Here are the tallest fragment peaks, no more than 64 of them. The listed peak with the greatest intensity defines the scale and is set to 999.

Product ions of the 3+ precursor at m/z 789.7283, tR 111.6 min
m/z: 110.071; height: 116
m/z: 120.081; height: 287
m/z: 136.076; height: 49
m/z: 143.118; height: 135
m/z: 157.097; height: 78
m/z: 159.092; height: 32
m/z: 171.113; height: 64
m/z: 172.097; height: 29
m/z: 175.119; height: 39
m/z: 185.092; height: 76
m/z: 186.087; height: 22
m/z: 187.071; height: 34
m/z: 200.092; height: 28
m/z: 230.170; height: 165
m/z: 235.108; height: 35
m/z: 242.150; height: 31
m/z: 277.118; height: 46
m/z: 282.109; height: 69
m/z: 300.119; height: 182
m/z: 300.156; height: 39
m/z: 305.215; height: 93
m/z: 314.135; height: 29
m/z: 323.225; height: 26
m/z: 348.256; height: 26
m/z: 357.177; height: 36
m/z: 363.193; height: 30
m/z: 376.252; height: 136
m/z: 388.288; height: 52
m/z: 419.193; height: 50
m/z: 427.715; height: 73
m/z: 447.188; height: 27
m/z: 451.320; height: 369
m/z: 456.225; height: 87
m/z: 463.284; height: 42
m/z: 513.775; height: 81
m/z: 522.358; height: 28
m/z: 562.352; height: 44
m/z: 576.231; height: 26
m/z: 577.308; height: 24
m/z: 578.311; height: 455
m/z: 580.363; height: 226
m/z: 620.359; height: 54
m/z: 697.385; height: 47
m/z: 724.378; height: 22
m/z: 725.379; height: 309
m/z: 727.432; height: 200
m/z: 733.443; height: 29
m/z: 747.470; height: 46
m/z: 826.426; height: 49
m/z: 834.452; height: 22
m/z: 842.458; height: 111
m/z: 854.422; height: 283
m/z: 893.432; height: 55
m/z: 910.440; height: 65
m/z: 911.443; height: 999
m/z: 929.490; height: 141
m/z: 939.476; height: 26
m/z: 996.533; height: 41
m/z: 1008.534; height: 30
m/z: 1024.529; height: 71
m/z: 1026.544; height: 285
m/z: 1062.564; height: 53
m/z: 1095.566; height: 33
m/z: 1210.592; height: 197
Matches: {"[+304.2071]-ASDFEGIADMPSDFEK[+304.2071]": "99%"}
Modified residues: a TMTpro tag on the N-terminus and a TMTpro tag on K16
Formula: C92[13C]14H161N19[15N]4O35S
Calculated mass: 2366.1597 Da
Mass error: +1.4 ppm
Bonds covered: 15 of 15
Observed mass: 2366.163 Da
Fragment annotation: immonium F (120.081); int. GI-CO (143.118); int. PS-CO (157.097); int. GI (171.113); int. PS (185.092); int. EG (187.071); int. GIA (242.150); int. FE (277.118); int. PSD-H2O (282.109); int. PSD (300.119); int. EGI (300.156); cleaved tag (305.215); a_1 (348.256); int. GIAD (357.177); b_1 (376.252); int. PSDF (447.188); y_1 (451.320); b_2 (463.284); y_6^2 (513.775); y_2-H2O (562.352); int. PSDFE (576.231); b_3 (578.311); y_2 (580.363); a_4 (697.385); b_4 (725.379); y_3 (727.432); a_5 (826.426); y_4 (842.458); b_5 (854.422); b_6-H2O (893.432); b_6 (911.443); y_5 (929.490); a_7 (996.533); y_6-H2O (1008.534); b_7 (1024.529); y_6 (1026.544); b_8 (1095.566); b_9 (1210.592)

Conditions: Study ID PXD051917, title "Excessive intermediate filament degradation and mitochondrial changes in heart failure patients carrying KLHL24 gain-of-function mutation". The sample comes from Homo sapiens. The protein sample was treated with trypsin for digestion. MS2 spectra: HCD, acquired on Orbitrap Exploris 480.